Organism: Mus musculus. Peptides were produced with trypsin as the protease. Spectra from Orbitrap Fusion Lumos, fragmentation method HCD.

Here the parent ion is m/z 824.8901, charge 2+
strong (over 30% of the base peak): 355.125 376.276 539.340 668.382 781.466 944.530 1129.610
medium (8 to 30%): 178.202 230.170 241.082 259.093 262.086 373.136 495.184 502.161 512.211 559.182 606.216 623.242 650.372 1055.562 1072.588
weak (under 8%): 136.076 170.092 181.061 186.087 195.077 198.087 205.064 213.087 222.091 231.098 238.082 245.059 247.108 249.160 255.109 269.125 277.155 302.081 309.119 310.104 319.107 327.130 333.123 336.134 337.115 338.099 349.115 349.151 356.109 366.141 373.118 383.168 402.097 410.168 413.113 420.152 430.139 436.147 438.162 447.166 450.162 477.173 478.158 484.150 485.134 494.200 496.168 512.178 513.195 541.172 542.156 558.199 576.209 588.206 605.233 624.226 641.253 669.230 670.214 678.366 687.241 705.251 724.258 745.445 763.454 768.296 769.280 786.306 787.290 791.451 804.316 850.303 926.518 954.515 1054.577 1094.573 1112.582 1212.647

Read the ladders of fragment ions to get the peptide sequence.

The precursor ion at m/z 824.8901 carries charge 2+, so its neutral mass is 1647.766 Da.

For the y series, read from the C-terminus and start from water plus a proton (19.018):
y1 376.276: +357.258 = K(+229.16)
y2 539.340: +163.064 = Y
y3 668.382: +129.042 = E
y4 781.466: +113.084 = L/I
y5 944.530: +163.064 = Y
y6 1072.588: +128.058 = Q
y7 1129.610: +57.022 = G
Whole peptide (MH+) minus the last y ion: 519.16 = a gap, not read here

The b-ion series, read from the N-terminus, with a start of 1.007 (one proton):
b2 259.093: +258.086 = maybe E + E
b3 373.136: +114.043 = N
b? 705.251: +332.115 = a gap, not read here

From b 373.136, y 1129.610 and the neutral mass: 147.03 = M(+15.99)

Partial sequence: [258.086]NM(ox)GQYLEYK(tmt). Each L may be isoleucine.

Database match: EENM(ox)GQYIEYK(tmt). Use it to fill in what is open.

258.086: EE, 258.085 by calculation
Whole peptide: calculated 1647.765 Da, measured 1647.766.

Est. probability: 0.99
Peaks accounted for: 668.382 (y3), 539.340 (y2), 944.530 (y5), 781.466 (y4), 376.276 (y1), 355.125 (b3-H2O), 1129.610 (y7), 230.170 (tag ion), 650.372 (y3-H2O), 502.161 (b4-H2O), 262.086 (int NM(ox)), 1072.588 (y6), 241.082 (b2-H2O), 559.182 (b5-H2O), 1055.562 (y6-NH3), 373.136 (b3), 259.093 (b2), 333.123 (int M(ox)GQ), 1112.582 (y7-NH3), 447.166 (int NM(ox)GQ), 186.087 (int GQ), 319.107 (int NM(ox)G), 1212.647 (y8-CH4SO), 231.098 (a2), 926.518 (y5-H2O), 641.253 (b6-CH4SO), 687.241 (b6-H2O), 850.303 (b7-H2O), 136.076 (imm Y), 513.195 (b5-CH4SO), 349.151 (int GQY), 249.160 (int YI-CO), 205.064 (int M(ox)G), 1054.577 (y6-H2O), 763.454 (y4-H2O), 804.316 (b7-CH4SO), 705.251 (b6), 277.155 (int YI), 356.109 (b3-NH3)